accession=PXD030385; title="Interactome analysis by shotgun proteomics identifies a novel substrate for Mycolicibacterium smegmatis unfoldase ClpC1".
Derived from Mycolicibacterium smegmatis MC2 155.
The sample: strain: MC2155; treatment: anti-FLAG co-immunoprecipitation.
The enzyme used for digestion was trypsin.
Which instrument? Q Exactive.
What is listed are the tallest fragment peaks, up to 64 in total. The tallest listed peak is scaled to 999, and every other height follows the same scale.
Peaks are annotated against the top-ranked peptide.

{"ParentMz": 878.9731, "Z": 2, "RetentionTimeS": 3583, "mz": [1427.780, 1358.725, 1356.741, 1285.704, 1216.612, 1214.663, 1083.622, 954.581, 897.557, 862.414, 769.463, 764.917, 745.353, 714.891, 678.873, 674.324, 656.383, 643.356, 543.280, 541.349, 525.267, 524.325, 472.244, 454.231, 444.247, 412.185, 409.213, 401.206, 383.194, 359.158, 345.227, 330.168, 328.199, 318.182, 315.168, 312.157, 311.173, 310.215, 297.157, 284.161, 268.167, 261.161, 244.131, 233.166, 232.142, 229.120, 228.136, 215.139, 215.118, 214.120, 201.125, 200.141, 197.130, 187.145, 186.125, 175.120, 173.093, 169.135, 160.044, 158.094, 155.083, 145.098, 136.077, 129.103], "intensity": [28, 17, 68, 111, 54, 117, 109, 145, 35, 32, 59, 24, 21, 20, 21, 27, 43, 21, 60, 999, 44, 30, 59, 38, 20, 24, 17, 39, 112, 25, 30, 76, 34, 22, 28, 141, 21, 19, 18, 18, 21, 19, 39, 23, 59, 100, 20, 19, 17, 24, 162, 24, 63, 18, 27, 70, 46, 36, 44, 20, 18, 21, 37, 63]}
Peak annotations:
| m/z | ion |
|---|---|
| 175.120 | y1 |
| 232.142 | y2 |
| 345.227 | y3 |
| 541.349 | y5 |
| 656.383 | y6 |
| 769.463 | y7 |
| 897.557 | y8 |
| 954.581 | y9 |
| 1083.622 | y10 |
| 1214.663 | y11 |
| 1285.704 | y12 |
| 643.356 | y12(2+) |
| 1356.741 | y13 |
| 678.873 | y13(2+) |
| 1427.780 | y14 |
| 764.917 | y15(2+) |
| 229.120 | b2 |
| 330.168 | b3 |
| 401.206 | b4 |
| 472.244 | b5 |
| 543.280 | b6 |
| 674.324 | b7 |
| 158.094 | y1-NH3 |
| 215.118 | y2-NH3 |
| 328.199 | y3-NH3 |
| 524.325 | y5-NH3 |
| 312.157 | b3-H2O |
| 383.194 | b4-H2O |
| 454.231 | b5-H2O |
| 525.267 | b6-H2O |
| 201.125 | a2 |
| 444.247 | a5 |
| 145.098 | internal-TA-CO |
| 155.083 | internal-TA-H2O |
| 169.135 | internal-PV-CO |
| 173.093 | internal-TA |
| 186.125 | internal-GK |
| 187.145 | internal-LT-CO |
| 197.130 | internal-PV |
| 214.120 | internal-AAA |
| 215.139 | internal-LT |
| 244.131 | internal-TAA |
| 297.157 | internal-EGK-H2O |
| 310.215 | internal-PVI |
| 315.168 | internal-EGK |
Potential peptides:
#1 N[Deamidated]LTAAAMEGKLDPVIGR (99%)
Chemical formula: C75H129N21O25S | Monoisotopic mass: 1755.9189 Da | Precursor error: +7.2 ppm | Matched intensity: 86% | From protein: ATP-dependent Clp protease ATP-binding subunit ClpC1 (clpC1, A0R574) | Location: 177-193 | Species: Mycolicibacterium smegmatis | Observed mass: 1755.932 Da | Residues whose order the peaks leave open: N1-L2, P13-V14